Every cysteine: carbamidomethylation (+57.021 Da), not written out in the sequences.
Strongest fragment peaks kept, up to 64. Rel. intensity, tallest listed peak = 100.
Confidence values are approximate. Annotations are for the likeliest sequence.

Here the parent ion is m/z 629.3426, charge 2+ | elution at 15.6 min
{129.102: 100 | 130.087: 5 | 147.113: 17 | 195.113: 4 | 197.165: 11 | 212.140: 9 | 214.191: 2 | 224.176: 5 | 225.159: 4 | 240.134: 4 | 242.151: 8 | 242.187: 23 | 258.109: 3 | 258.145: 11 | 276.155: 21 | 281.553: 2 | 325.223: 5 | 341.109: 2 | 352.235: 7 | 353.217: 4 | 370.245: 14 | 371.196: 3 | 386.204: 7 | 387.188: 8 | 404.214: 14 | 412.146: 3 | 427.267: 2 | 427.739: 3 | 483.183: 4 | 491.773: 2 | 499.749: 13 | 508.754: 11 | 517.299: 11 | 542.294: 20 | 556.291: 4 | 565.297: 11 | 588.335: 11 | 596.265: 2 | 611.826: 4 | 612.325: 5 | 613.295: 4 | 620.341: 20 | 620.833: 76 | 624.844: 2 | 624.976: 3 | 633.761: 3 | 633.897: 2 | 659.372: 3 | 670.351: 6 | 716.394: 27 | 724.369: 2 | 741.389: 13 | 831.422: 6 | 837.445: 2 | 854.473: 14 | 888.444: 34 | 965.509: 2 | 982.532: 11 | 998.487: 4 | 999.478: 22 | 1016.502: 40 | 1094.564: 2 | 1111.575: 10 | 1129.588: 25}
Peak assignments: [(129.102, "y1-H2O"), (130.087, "y1-NH3"), (147.113, "y1"), (214.191, "a2"), (224.176, "b2-H2O"), (225.159, "b2-NH3"), (242.151, "int. IQ"), (242.187, "b2"), (258.109, "int. QE"), (258.145, "y2-H2O"), (276.155, "y2"), (352.235, "b3-H2O"), (353.217, "b3-NH3"), (370.245, "b3"), (371.196, "b8^2+"), (386.204, "y3-H2O"), (387.188, "y3-NH3"), (404.214, "y3"), (427.267, "b4"), (427.739, "b9^2+"), (491.773, "b10^2+"), (499.749, "y10-H2O^2+"), (508.754, "y10^2+"), (517.299, "y4"), (542.294, "b5"), (556.291, "b11^2+"), (565.297, "y11^2+"), (588.335, "y5"), (620.341, "precursor-H2O^2+"), (620.833, "precursor-NH3^2+"), (659.372, "y6"), (670.351, "b7"), (716.394, "y7"), (724.369, "b8-NH3"), (741.389, "b8"), (831.422, "y8"), (837.445, "b9-NH3"), (854.473, "b9"), (888.444, "y9"), (965.509, "b10-NH3"), (982.532, "b10"), (998.487, "y10-H2O"), (999.478, "y10-NH3"), (1016.502, "y10"), (1111.575, "b11"), (1129.588, "y11")]
Candidates:
#1 KIQGDGAALQEK: almost certain
Molecular formula: C53H92N16O19
Monoisotopic mass: 1256.6725 Da
Cleavages seen: 11 of 11
Order not shown by the fragments: none

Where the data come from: Recorded for this sample: run type: standard. MS2 fragmentation method: HCD. Origin: chemical peptide synthesis.